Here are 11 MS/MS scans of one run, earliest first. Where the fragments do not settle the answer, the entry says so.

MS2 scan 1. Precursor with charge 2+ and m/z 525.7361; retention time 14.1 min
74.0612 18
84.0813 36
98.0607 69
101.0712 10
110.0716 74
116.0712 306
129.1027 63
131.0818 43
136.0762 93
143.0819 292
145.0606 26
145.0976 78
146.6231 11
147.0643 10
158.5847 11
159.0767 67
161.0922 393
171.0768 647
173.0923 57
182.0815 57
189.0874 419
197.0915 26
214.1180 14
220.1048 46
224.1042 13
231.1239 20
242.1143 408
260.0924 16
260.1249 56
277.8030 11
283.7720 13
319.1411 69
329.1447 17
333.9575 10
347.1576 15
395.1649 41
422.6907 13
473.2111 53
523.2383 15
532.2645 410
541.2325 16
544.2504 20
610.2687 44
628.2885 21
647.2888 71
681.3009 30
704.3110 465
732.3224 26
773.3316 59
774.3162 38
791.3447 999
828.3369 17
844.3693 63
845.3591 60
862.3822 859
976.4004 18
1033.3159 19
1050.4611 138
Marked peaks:
m/z 182.0815: y1
m/z 319.1411: y2
m/z 532.2645: y4
m/z 647.2888: y5
m/z 704.3110: y6
m/z 791.3447: y7
m/z 862.3822: y8
m/z 189.0874: b2
m/z 260.1249: b3
m/z 347.1576: b4
m/z 732.3224: b8
m/z 773.3316: y7-18
m/z 774.3162: y7-17
m/z 844.3693: y8-18
m/z 845.3591: y8-17
m/z 422.6907: y8-18^2
m/z 473.2111: y9-18^2
m/z 171.0768: b2-18
m/z 242.1143: b3-18
m/z 329.1447: b4-18
m/z 161.0922: a2
m/z 1050.4611: prec
m/z 131.0818: internal AS-28
m/z 145.0606: internal SG
m/z 145.0976: internal TA-28
m/z 159.0767: internal AS
m/z 173.0923: internal TA
m/z 74.0612: imm T
m/z 110.0716: imm H
m/z 136.0762: imm Y
Hits: {"STASGDGRHY": "99%"}
Elemental formula: C42H63N15O17
Precursor mass error: +4.8 ppm
Protein match: Guanine nucleotide-binding protein G(s) subunit alpha isoforms short (GNAS, P63092)
Order taken from the database: S1-T2, G7-R8

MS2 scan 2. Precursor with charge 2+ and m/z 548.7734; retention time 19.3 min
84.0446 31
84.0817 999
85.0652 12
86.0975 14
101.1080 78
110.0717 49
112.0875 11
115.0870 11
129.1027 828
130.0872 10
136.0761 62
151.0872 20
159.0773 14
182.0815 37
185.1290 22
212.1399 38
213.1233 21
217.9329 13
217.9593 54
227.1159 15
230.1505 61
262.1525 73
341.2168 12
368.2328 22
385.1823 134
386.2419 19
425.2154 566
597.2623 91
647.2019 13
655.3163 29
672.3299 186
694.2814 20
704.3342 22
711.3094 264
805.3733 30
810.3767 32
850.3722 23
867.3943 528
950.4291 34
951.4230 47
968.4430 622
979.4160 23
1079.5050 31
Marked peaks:
m/z 182.0815: y1
m/z 425.2154: y3
m/z 597.2623: y5
m/z 711.3094: y6
m/z 810.3767: y7
m/z 867.3943: y8
m/z 968.4430: y9
m/z 230.1505: b2
m/z 386.2419: b4
m/z 672.3299: b7
m/z 694.2814: y6-17
m/z 850.3722: y8-17
m/z 950.4291: y9-18
m/z 951.4230: y9-17
m/z 212.1399: b2-18
m/z 213.1233: b2-17
m/z 368.2328: b4-18
m/z 655.3163: b7-17
m/z 101.1080: a1
m/z 159.0773: internal TG
m/z 84.0817: imm K-17
m/z 112.0875: imm R-17
m/z 136.0761: imm Y
Hits: {"KTGVNGDSRY": "99%"}
Elemental formula: C45H73N15O17
Precursor mass error: +1.2 ppm
Protein match: Ribosyldihydronicotinamide dehydrogenase [quinone] (NQO2, P16083)
Order taken from the database: G6-D7, S8-R9

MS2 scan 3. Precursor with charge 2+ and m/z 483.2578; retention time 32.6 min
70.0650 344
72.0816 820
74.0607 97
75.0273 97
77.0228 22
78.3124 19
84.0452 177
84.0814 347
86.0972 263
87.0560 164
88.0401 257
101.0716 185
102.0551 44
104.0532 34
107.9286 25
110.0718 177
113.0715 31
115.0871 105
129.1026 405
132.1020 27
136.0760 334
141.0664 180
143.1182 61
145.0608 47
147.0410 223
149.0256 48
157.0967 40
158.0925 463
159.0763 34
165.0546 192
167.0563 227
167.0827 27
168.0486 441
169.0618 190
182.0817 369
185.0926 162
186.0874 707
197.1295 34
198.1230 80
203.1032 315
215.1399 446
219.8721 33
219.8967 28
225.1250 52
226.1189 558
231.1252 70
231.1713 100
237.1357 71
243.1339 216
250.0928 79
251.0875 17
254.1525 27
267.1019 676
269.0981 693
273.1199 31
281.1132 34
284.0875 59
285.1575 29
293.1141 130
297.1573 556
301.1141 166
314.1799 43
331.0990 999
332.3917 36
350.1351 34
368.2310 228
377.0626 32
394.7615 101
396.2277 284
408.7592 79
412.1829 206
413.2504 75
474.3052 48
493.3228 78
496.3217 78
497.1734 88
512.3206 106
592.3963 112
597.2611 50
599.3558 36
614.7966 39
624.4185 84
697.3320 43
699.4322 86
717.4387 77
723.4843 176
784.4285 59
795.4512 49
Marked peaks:
m/z 182.0817: y1
m/z 314.1799: b3
m/z 413.2504: b4
m/z 512.3206: b5
m/z 599.3558: b6
m/z 784.4285: b8
m/z 293.1141: y2-17
m/z 350.1351: y3-17
m/z 297.1573: b3-17
m/z 396.2277: b4-17
m/z 198.1230: b4-18^2
m/z 72.0816: imm V
m/z 84.0452: imm Q-17
m/z 84.0814: imm K-17
m/z 101.0716: imm Q
m/z 136.0760: imm Y
Hits: {"KGQVVSGQY": "98%"}
Elemental formula: C42H68N12O14
Precursor mass error: +3.4 ppm
Protein match: Endothelial PAS domain-containing protein 1 (EPAS1, Q99814)
Order taken from the database: K1-Q3, G7-Q8

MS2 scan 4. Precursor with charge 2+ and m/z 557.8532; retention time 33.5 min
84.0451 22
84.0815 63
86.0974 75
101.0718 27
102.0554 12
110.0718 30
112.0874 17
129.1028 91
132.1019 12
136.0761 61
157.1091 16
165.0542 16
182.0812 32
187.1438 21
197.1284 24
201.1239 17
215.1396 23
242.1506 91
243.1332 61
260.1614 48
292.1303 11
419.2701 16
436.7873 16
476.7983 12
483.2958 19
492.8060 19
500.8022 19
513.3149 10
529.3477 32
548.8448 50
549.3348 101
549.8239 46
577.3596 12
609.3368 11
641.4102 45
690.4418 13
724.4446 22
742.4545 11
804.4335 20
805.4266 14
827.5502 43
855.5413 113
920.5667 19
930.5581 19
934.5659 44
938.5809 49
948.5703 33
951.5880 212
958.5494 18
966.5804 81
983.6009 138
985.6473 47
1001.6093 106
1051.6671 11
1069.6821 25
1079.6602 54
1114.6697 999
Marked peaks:
m/z 132.1019: y1
m/z 260.1614: y2
m/z 985.6473: y8
m/z 513.3149: b4
m/z 641.4102: b5
m/z 742.4545: b6
m/z 855.5413: b7
m/z 983.6009: b8
m/z 242.1506: y2-18
m/z 243.1332: y2-17
m/z 724.4446: b6-18
m/z 419.2701: b7-18^2
m/z 966.5804: b8-17
m/z 483.2958: b8-18^2
m/z 102.0554: a1
m/z 201.1239: a2
m/z 827.5502: a7
m/z 548.8448: prec-18^2
m/z 549.3348: prec-17^2
m/z 84.0451: imm E-18
m/z 84.0815: imm K-17
m/z 86.0974: imm L/I
m/z 101.0718: imm Q
m/z 112.0874: imm R-17
Hits: {"EVRKKTLQL": "99%"}
Elemental formula: C49H91N15O14
Precursor mass error: +4.4 ppm
Protein match: Coatomer subunit beta (COPB1, P53618)
Order taken from the database: V2-K4
Looks chimeric with: RVLHAISRY, charge 2, m/z 557.83; its peaks: y1 182.0812, b5 577.3596, y5 609.3368, b6 690.4418, y8 958.5494

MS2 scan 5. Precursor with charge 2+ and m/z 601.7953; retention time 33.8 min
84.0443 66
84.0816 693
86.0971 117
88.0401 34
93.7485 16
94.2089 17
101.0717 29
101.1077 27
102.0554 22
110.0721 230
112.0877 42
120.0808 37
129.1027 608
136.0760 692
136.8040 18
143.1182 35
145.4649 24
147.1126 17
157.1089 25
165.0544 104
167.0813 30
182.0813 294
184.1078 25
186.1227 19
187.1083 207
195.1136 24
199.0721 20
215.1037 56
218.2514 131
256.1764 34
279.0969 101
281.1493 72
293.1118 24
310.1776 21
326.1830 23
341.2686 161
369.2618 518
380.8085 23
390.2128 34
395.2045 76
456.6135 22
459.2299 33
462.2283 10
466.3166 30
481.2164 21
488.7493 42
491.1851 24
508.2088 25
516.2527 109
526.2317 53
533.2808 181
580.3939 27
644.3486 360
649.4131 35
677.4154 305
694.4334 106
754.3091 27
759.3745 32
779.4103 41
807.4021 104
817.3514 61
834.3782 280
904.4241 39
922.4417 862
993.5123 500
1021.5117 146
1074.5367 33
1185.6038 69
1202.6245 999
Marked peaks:
m/z 182.0813: y1
m/z 281.1493: y2
m/z 459.2299: b5
m/z 516.2527: b6
m/z 644.3486: b7
m/z 807.4021: b8
m/z 922.4417: b9
m/z 1021.5117: b10
m/z 395.2045: b8-18^2
m/z 904.4241: b9-18
m/z 993.5123: a10
m/z 84.0816: imm K-17
m/z 88.0401: imm D
m/z 101.1077: imm K
m/z 112.0877: imm R-17
m/z 136.0760: imm Y
Hits: {"SGRSAGKYDVY": "99%"}
Elemental formula: C52H79N15O18
Precursor mass error: +2.7 ppm
Protein match: Methyl-CpG-binding protein 2 (MECP2, P51608)
Order taken from the database: S1-A5

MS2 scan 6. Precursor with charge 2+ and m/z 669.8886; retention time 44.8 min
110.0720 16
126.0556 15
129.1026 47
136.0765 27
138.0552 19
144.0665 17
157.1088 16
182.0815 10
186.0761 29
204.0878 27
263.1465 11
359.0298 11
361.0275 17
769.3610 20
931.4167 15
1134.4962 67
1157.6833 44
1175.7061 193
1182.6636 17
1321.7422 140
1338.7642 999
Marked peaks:
m/z 182.0815: y1
m/z 1182.6636: y9
m/z 1157.6833: b9
m/z 1338.7642: prec
m/z 136.0765: imm Y
Hits: {"RIKQFLQSRY": "60%", "anything else": "40%"}

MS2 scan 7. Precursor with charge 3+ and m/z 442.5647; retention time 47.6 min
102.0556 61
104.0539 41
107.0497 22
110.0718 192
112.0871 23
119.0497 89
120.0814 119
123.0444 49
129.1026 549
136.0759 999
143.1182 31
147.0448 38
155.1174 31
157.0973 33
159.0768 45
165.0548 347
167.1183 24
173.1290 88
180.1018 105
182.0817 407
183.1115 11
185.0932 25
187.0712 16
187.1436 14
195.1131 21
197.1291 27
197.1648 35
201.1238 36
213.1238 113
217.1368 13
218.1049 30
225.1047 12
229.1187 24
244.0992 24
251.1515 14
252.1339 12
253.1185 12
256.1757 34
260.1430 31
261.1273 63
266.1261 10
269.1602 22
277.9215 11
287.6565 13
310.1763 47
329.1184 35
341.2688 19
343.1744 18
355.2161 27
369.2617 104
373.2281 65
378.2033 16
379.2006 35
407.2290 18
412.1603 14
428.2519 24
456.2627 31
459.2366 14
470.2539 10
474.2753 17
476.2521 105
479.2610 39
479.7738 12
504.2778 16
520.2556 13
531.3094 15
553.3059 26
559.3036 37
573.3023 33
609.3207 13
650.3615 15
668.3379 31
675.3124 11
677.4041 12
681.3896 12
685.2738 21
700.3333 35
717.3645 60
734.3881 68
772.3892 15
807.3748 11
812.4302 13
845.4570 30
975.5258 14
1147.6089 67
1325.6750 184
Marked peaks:
m/z 182.0817: y1
m/z 253.1185: y2
m/z 609.3207: y5
m/z 260.1430: b2
m/z 373.2281: b3
m/z 474.2753: b4
m/z 717.3645: b6
m/z 845.4570: b7
m/z 479.7738: b8^2
m/z 355.2161: b3-18
m/z 456.2627: b4-18
m/z 700.3333: b6-17
m/z 1325.6750: prec
m/z 428.2519: internal KIDA
m/z 102.0556: imm E
m/z 104.0539: imm M
m/z 136.0759: imm Y
Hits: {"KMITNEKIDAY": "99%"}
Elemental formula: C58H96N14O19S
Precursor mass error: +1.9 ppm
Protein match: N-acetylneuraminate (7)9-O-acetyltransferase (CASD1, Q96PB1)
Order taken from the database: K1-M2, N5-E6

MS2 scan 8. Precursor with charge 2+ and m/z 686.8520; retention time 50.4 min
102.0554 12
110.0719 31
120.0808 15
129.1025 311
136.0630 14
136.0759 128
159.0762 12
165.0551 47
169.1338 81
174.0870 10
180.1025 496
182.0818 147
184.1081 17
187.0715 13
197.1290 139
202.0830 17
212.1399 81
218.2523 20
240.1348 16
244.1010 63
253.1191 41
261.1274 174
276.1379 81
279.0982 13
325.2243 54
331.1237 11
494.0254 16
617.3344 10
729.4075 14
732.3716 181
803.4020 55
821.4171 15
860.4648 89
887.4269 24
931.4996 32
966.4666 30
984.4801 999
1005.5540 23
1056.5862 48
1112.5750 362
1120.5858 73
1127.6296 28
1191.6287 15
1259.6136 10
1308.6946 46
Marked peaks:
m/z 182.0818: y1
m/z 253.1191: y2
m/z 887.4269: y7
m/z 984.4801: y8
m/z 1112.5750: y9
m/z 1259.6136: y10
m/z 261.1274: b2
m/z 729.4075: b6
m/z 1005.5540: b8
m/z 1120.5858: b9
m/z 1191.6287: b10
m/z 966.4666: y8-18
m/z 197.1290: b2-64
m/z 325.2243: b3-64
m/z 1056.5862: b9-64
m/z 1127.6296: b10-64
m/z 159.0762: internal DA-28
m/z 187.0715: internal DA
m/z 276.1379: internal M[+15.9949]K
m/z 279.0982: internal YD
m/z 732.3716: internal PSRLYD
m/z 136.0759: imm Y
Hits: {"LM[+15.9949]KPSRLYDAY": "99%"}
Elemental formula: C62H97N15O18S
Precursor mass error: +2.7 ppm
Protein match: Annexin A5 (ANXA5, P08758)
Order taken from the database: S5-R6, L7-Y8

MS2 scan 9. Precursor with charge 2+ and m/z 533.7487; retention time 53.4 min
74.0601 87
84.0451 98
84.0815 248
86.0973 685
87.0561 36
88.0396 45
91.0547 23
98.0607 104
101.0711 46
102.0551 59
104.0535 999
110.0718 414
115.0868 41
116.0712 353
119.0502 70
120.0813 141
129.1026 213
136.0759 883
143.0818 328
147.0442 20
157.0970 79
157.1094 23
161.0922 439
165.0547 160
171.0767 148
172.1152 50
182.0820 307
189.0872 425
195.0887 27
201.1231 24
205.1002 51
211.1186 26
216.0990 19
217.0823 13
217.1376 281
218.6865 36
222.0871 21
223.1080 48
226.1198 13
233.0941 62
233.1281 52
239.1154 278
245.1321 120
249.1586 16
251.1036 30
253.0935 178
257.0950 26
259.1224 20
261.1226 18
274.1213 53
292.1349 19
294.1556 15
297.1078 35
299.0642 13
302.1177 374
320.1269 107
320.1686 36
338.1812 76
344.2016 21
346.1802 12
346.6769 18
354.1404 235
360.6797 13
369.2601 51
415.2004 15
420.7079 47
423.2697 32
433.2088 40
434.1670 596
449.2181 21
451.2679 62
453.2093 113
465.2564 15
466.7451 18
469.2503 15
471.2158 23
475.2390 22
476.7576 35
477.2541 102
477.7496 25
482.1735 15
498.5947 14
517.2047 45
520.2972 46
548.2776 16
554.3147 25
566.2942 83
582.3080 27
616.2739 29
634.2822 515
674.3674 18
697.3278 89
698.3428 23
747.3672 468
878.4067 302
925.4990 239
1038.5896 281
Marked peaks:
m/z 182.0820: y1
m/z 297.1078: y2
m/z 434.1670: y3
m/z 634.2822: y5
m/z 747.3672: y6
m/z 878.4067: y7
m/z 189.0872: b2
m/z 320.1269: b3
m/z 433.2088: b4
m/z 517.2047: y4-18
m/z 616.2739: y5-18
m/z 171.0767: b2-18
m/z 302.1177: b3-18
m/z 415.2004: b4-18
m/z 161.0922: a2
m/z 292.1349: a3
m/z 201.1231: internal VT
m/z 205.1002: internal TM-28
m/z 211.1186: internal TH-28
m/z 217.1376: internal ML-28
m/z 233.0941: internal TM
m/z 239.1154: internal TH
m/z 245.1321: internal ML
m/z 253.0935: internal HD
m/z 320.1686: internal VTH-18
m/z 338.1812: internal VTH
m/z 344.2016: internal MLV
m/z 346.1802: internal TML
m/z 354.1404: internal THD
m/z 451.2679: internal LVTH
m/z 453.2093: internal VTHD
m/z 74.0601: imm T
m/z 86.0973: imm L/I
m/z 88.0396: imm D
m/z 104.0535: imm M
m/z 110.0718: imm H
m/z 136.0759: imm Y
Hits: {"STMLVTHDY": "99%"}
Elemental formula: C46H71N11O16S
Precursor mass error: +2.6 ppm
Protein match: Triple functional domain protein (TRIO, O75962)
Order taken from the database: S1-T2, V5-T6

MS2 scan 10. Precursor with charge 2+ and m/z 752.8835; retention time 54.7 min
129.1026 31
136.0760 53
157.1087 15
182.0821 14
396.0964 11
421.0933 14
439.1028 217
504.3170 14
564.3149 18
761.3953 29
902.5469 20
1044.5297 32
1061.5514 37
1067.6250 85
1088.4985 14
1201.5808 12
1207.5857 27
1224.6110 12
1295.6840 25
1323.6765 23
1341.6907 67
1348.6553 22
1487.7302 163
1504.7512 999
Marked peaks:
m/z 182.0821: y1
m/z 1088.4985: y9
m/z 1201.5808: y10
m/z 1348.6553: y11
m/z 761.3953: b6
m/z 1061.5514: b9
m/z 1224.6110: b10
m/z 1323.6765: b11
m/z 1044.5297: b9-17
m/z 1207.5857: b10-17
m/z 1295.6840: a11
m/z 1504.7512: prec
m/z 136.0760: imm Y
Hits: {"RFINTESGRYVY": "90%"}
Elemental formula: C68H101N19O20
Precursor mass error: +3.6 ppm
Protein match: Neuron navigator 2 (NAV2, Q8IVL1)
Order taken from the database: N4-E6, S7-R9

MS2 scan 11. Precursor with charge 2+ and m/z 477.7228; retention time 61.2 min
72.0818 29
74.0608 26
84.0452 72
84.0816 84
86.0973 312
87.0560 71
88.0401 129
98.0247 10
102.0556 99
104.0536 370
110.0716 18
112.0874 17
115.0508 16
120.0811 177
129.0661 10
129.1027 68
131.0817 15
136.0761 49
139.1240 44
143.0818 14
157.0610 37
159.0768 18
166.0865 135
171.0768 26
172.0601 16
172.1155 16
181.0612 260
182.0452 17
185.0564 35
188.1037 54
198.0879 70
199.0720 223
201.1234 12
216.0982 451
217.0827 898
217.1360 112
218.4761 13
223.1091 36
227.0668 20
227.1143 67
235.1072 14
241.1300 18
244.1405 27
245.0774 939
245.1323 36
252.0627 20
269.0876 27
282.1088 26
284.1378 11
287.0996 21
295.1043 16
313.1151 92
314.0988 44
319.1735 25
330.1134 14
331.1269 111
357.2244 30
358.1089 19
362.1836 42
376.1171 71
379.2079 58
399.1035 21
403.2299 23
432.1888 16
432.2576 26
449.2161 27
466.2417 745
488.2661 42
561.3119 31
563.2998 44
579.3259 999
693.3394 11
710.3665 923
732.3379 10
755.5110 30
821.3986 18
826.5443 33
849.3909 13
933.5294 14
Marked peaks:
m/z 166.0865: y1
m/z 223.1091: y2
m/z 379.2079: y3
m/z 466.2417: y4
m/z 579.3259: y5
m/z 710.3665: y6
m/z 245.0774: b2
m/z 376.1171: b3
m/z 732.3379: b6
m/z 362.1836: y3-17
m/z 449.2161: y4-17
m/z 561.3119: y5-18
m/z 693.3394: y6-17
m/z 821.3986: y7-18
m/z 227.0668: b2-18
m/z 358.1089: b3-18
m/z 88.0401: a1
m/z 217.0827: a2
m/z 201.1234: internal LS
m/z 217.1360: internal ML-28
m/z 244.1405: internal SR
m/z 245.1323: internal ML
m/z 357.2244: internal LSR
m/z 488.2661: internal MLSR
m/z 84.0452: imm E-18
m/z 86.0973: imm L/I
m/z 102.0556: imm E
m/z 104.0536: imm M
m/z 112.0874: imm R-17
m/z 120.0811: imm F
Hits: {"DEMLSRGF": "99%"}
Elemental formula: C40H63N11O14S
Precursor mass error: +3.5 ppm
Order taken from the database: D1-E2

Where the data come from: The sample material stems from Homo sapiens. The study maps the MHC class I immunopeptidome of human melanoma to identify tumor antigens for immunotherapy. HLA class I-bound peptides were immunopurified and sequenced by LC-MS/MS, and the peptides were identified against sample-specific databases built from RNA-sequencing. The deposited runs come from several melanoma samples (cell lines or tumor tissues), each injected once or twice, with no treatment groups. Protease: none. Run on orbitrap.